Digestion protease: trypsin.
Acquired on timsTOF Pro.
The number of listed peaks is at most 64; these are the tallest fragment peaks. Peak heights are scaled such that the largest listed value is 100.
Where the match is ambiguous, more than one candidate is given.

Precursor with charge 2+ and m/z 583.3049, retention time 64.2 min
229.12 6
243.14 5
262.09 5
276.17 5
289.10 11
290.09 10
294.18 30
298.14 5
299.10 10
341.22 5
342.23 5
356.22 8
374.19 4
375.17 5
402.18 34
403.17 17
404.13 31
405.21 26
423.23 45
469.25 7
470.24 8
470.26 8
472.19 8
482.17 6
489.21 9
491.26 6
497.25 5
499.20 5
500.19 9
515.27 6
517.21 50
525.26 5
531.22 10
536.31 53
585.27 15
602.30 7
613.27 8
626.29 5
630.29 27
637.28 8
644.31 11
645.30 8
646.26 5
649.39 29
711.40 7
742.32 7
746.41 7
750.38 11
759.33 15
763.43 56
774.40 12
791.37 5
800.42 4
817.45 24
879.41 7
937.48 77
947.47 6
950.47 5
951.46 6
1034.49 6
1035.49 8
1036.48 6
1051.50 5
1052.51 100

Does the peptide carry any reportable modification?
Yes. Modification(s): propionamide on C3.

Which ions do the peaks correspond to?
[(294.18, "y2 +FK"), (423.23, "y3 +E"), (536.31, "y4 +L"), (649.39, "y5 +L"), (763.43, "y6 +N"), (937.48, "y7 +C(+71.04)"), (469.25, "y7^2+"), (1052.51, "y8 +D"), (229.12, "b2 +ID"), (517.21, "b4 +C(+71.04)N"), (630.29, "b5 +L"), (276.17, "y2-18"), (405.21, "y3-18"), (746.41, "y6-17"), (1034.49, "y8-18"), (1035.49, "y8-17"), (499.20, "b4-18"), (500.19, "b4-17"), (613.27, "b5-17"), (375.17, "a3"), (489.21, "a4"), (602.30, "a5"), (243.14, "internal LE"), (356.22, "internal LLE"), (402.18, "internal C(+71.04)NL"), (404.13, "internal DC(+71.04)N"), (470.26, "internal NLLE")]

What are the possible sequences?
IDC(+71.04)NLLEFK
Posterior probability: 0.99

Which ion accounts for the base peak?
m/z 1052.51 is identified as y8, representing the last 8 residues (DCNLLEFK), charge 1+.

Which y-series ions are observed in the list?
y2, y3, y4, y5, y6, y7 and y8.

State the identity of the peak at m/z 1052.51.
m/z 1052.51 is due to y8, that is, the last 8 residues (DCNLLEFK), charge 1+.